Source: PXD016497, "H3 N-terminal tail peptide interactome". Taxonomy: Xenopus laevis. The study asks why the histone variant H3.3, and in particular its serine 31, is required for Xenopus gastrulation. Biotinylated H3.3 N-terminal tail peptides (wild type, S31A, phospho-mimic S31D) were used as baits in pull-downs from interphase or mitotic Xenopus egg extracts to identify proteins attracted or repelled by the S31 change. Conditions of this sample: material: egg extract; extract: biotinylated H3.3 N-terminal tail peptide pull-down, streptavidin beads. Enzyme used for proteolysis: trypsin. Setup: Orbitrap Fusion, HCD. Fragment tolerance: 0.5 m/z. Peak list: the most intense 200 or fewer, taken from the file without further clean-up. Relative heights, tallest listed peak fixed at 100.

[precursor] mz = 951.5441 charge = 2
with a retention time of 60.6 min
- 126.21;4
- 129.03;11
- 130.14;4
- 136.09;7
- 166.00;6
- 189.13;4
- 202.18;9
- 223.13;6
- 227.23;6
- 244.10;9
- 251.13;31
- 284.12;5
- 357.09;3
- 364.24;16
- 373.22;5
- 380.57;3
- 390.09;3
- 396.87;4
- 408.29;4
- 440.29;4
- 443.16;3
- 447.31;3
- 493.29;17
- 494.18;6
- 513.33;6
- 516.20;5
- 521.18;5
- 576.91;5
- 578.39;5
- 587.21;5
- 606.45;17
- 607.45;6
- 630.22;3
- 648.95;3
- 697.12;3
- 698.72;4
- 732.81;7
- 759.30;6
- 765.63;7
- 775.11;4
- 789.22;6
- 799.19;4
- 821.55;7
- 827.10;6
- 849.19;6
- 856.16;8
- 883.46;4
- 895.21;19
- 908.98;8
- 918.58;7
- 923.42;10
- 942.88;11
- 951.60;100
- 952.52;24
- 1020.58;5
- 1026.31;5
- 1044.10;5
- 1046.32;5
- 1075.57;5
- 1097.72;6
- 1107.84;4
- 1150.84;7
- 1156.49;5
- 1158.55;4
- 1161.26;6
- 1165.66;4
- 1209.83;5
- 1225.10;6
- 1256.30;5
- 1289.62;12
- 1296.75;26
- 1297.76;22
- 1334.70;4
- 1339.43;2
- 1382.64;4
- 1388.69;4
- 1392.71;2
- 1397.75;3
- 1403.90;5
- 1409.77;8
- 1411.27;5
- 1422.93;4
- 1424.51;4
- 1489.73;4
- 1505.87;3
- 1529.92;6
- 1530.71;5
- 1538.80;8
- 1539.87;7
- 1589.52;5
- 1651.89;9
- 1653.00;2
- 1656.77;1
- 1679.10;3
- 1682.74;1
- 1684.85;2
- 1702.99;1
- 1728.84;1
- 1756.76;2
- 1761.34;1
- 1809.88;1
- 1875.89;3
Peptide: IHIELPNEQARLDILK
Chance of being right: 90%
Also possible: none
Formula: C85H144N24O25
Calculated mass: 1901.0734 Da
Backbone bonds with an ion: 6 of 15
Annotated peaks: b2+ = 251.13, y11+ = 1296.75, y11+ isotope = 1297.76, y15++ = 895.21, b5+ = 606.45, b4+ = 493.29, b3+ = 364.24, y1-H2O+ = 129.03, prec-H2O++ = 942.88, y14+ = 1651.89, y12+ = 1409.77, y13+ = 1538.80, y13+ isotope = 1539.87, b5+ isotope = 607.45, a2+ = 223.13, b13+ = 1529.92, b4+ isotope = 494.18, y3+ = 373.22, a5+ = 578.39, y11++ = 648.95, b12-NH3+ = 1397.75, y12-NH3+ = 1392.71, y14+ isotope = 1653.00